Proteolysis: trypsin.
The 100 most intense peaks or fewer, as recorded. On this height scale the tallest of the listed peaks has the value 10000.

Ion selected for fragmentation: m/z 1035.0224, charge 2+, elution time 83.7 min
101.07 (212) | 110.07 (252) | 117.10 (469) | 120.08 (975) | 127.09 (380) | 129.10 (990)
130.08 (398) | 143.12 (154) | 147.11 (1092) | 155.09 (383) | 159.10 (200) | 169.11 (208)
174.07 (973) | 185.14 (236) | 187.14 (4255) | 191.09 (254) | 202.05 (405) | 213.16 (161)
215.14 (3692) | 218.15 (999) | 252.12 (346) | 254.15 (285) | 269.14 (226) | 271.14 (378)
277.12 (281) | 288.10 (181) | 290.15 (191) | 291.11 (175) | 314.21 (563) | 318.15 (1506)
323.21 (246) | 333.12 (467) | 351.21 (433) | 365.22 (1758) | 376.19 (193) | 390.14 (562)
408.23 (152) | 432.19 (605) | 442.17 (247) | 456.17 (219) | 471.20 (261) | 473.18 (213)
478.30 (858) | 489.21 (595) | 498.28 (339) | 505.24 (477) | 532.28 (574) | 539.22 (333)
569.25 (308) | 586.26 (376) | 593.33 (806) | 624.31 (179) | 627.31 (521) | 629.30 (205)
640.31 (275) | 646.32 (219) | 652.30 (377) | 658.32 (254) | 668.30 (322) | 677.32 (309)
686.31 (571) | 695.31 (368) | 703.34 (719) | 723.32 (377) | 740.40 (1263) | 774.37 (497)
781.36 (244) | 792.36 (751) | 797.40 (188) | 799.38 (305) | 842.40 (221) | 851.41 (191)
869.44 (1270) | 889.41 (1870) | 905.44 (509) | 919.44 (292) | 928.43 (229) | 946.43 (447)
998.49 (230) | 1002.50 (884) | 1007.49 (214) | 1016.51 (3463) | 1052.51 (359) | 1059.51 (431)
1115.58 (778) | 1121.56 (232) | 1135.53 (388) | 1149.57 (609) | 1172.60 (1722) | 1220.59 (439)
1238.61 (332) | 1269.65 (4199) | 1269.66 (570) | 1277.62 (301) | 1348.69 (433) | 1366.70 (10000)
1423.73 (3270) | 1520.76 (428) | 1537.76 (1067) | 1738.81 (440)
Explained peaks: immonium F at 120.08, y1-H2O at 129.10, y1 at 147.11, a2 at 187.14, int. IV at 213.16, b2 at 215.14, y2 at 218.15, int. PGV at 254.15, b3 at 314.21, int. W[+31.9898]N at 333.12, y3 at 365.22, int. VFE at 376.19, int. W[+31.9898]NG at 390.14, int. VW[+31.9898]N at 432.19, y4 at 478.30, int. VW[+31.9898]NG at 489.21, b4 at 532.28, int. FEFD at 539.22, y5 at 593.33, int. PPGVFE at 627.31, b5-NH3 at 629.30, b5 at 646.32, b6-NH3 at 686.31, b6 at 703.34, y6 at 740.40, y7 at 869.44, y16-NH3 2+ at 919.44, y8-H2O at 998.49, y8 at 1016.51, y9 at 1115.58, y10 at 1172.60, y11 at 1269.65, y12-H2O at 1348.69, y12 at 1366.70, y13 at 1423.73, y14-NH3 at 1520.76, y14 at 1537.76, y15-NH3 at 1738.81
Matches:
* TIVW[+31.9898]NGPPGVFEFDIFAK (prob. 0.90)
Calculated mass: 2068.0306 Da; Precursor error: -0.2 ppm; Matched intensity: 68%; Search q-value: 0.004; Precursor neutral mass: 2068.030 Da; Stretches of unproven order: T1-I2